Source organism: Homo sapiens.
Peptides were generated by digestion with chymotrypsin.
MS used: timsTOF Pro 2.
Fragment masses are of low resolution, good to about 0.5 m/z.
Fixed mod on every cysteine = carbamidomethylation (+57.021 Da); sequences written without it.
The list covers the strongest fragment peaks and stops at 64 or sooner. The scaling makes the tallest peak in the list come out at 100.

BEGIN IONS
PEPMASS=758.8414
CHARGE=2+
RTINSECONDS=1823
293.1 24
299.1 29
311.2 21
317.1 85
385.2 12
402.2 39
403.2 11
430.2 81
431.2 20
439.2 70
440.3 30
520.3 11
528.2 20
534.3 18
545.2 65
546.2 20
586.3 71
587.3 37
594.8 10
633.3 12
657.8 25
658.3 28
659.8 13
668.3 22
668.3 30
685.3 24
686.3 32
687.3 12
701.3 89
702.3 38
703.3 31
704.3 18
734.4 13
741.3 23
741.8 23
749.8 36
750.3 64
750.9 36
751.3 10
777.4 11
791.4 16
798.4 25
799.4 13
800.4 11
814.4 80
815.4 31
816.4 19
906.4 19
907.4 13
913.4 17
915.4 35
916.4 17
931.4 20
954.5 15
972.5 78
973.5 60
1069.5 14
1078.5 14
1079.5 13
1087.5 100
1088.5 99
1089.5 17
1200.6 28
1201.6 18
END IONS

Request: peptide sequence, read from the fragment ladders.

Since the precursor at m/z 758.8414 has charge 2+, its neutral mass is 1515.668 Da.

Here is the y series, read from the C-terminus and starting from water plus a proton (19.018):
y2 311.2: +292.2 = a gap that fits E + Y (order open)
y3 439.2: +128.0 = K/Q
y4 586.3: +147.1 = F
y5 701.3: +115.0 = D
y6 814.4: +113.1 = L/I
y7 915.4: +101.0 = T
y8 972.5: +57.1 = G
y9 1087.5: +115.0 = D
y10 1200.6: +113.1 = L/I
Going from the last y ion to the whole peptide (MH+): 316.1 = a gap that fits C(+57.02) + R (order open)

b series, read from the N-terminus, beginning at a proton (1.007):
b ion 317.1: +316.1 = a gap that fits C(+57.02) + R (order open)
b ion 430.2: +113.1 = L/I
b ion 545.2: +115.0 = D
b ion 931.4: +386.2 = an unassigned stretch
b ion 1078.5: +147.1 = F
Delta (MH+ - H2O - last b): 420.2 = an unassigned stretch

Putting the steps together: [gap 316.1]LDGTLDF(K/Q)[gap 292.2]. This is not a full sequence. Each L may be isoleucine.

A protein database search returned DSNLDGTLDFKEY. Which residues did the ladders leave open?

The gap of 316.1 is DSN, calculated 316.102.
The gap of 292.2 is EY, calculated 292.106.
Peptide mass: 1515.673 Da (calculated).

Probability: 99%
Peaks accounted for: y9 at 1087.5; y5 at 701.3; b3 at 317.1; b4 at 430.2; y6 at 814.4; y8 at 972.5; y4 at 586.3; y3 at 439.2; b5 at 545.2; y8 13C at 973.5; a4 at 402.2; y5 13C at 702.3; p-H2O++ at 749.8; y7 at 915.4; b7-NH3 at 686.3; y6 13C at 815.4; b12++ at 668.3; b3-H2O at 299.1; y10 at 1200.6; b8-H2O at 798.4; y11++ at 657.8; b7-H2O at 685.3; y2-H2O at 293.1; y2 at 311.2; b5-NH3 at 528.2; b9 at 931.4; b5 13C at 546.2; b4 13C at 431.2; y10 13C at 1201.6; y7 13C at 916.4; b9-H2O at 913.4; y8-H2O at 954.5; b10 at 1078.5; y9-H2O at 1069.5; b7-NH3 13C at 687.3